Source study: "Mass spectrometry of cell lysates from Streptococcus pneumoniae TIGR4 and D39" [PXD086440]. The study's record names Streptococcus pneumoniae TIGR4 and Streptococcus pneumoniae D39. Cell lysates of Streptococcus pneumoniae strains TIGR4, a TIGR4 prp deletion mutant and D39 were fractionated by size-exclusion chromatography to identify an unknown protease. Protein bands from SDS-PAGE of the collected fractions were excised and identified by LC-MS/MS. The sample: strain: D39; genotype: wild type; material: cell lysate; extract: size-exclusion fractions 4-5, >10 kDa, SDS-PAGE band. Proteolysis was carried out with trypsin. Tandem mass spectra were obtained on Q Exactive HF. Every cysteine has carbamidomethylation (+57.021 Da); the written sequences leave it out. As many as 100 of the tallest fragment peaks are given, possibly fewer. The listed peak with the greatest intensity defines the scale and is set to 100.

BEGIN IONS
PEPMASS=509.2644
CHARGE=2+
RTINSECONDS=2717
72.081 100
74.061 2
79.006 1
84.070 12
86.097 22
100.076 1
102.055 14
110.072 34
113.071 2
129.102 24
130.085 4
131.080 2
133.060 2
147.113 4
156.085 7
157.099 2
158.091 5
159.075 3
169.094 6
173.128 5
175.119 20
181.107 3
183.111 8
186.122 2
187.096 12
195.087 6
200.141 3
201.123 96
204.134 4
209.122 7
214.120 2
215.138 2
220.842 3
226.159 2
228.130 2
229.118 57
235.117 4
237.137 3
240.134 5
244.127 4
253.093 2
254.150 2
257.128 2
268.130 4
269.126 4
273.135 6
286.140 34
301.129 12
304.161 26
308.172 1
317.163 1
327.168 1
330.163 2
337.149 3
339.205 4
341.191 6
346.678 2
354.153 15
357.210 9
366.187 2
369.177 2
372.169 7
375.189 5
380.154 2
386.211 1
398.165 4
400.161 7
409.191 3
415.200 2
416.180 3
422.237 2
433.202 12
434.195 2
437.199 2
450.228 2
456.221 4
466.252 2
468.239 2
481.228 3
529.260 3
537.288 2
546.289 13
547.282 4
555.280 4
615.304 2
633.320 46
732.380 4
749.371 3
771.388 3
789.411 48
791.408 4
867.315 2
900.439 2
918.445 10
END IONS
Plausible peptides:
- VEGVSLEER, firm, 99%
Mods: none; Chemical formula: C42H72N12O17; Intensity explained: 66%; Cleavages seen: 8 of 8; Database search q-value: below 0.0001; Protein: Capsular polysaccharide biosynthesis protein, putative (SPD_1619, A0A0H2ZN23); Stretches of unproven order: none
Assignments: immonium V (72.081); immonium L/I (86.097); immonium E (102.055); internal-GV-CO (129.102); internal-GV (157.099); y1-NH3 (158.091); y1 (175.119); a2 (201.123); b2 (229.118); internal-GVS (244.127); b3-H2O (268.130); b3 (286.140); y2 (304.161); y5^2 (317.163); internal-SLE (330.163); internal-GVSL (357.210); y3-NH3 (416.180); y3 (433.202); y4-NH3 (529.260); y4 (546.289); y5-H2O (615.304); y5 (633.320); y7 (789.411); y8-H2O (900.439); y8 (918.445)